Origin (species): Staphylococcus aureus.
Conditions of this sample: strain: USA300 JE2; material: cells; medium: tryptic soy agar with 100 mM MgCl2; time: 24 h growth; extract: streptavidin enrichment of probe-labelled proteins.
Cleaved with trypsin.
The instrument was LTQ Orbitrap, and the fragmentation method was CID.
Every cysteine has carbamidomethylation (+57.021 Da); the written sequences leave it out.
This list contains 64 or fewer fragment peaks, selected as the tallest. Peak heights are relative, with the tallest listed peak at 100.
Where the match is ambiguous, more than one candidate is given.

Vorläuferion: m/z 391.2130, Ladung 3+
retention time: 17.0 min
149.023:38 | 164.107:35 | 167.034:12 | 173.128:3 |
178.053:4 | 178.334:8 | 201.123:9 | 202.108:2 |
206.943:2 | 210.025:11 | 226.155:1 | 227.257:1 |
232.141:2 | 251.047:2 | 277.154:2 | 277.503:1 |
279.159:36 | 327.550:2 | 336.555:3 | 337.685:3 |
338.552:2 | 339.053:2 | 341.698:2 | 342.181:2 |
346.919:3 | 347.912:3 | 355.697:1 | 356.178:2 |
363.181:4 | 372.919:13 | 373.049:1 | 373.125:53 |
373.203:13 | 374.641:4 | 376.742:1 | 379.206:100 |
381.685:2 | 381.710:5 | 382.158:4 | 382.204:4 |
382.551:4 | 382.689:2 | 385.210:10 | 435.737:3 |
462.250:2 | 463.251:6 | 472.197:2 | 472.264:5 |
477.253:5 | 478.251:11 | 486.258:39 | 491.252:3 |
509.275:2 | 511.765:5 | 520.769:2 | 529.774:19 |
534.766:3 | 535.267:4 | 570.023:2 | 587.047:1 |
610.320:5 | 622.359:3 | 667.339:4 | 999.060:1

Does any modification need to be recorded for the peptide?
No modification to report.

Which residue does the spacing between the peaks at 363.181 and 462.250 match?
The separation is 99.069, consistent with valine (V) at residue mass 99.068.

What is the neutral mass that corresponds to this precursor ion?
From (m/z − 1.00728) × 3 we get 1170.617 Da.

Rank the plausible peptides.
LSTGHTLVMGR [secure, 98%]

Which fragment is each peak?
| m/z | ion |
|---|---|
| 173.128 | a2 |
| 201.123 | b2 |
| 232.141 | y2 |
| 355.697 | b7++ |
| 363.181 | y3 |
| 385.210 | p-H2O+++ |
| 435.737 | y8++ |
| 462.250 | y4 |
| 477.253 | y9-H2O++ |
| 486.258 | y9++ |
| 520.769 | y10-H2O++ |
| 529.774 | y10++ |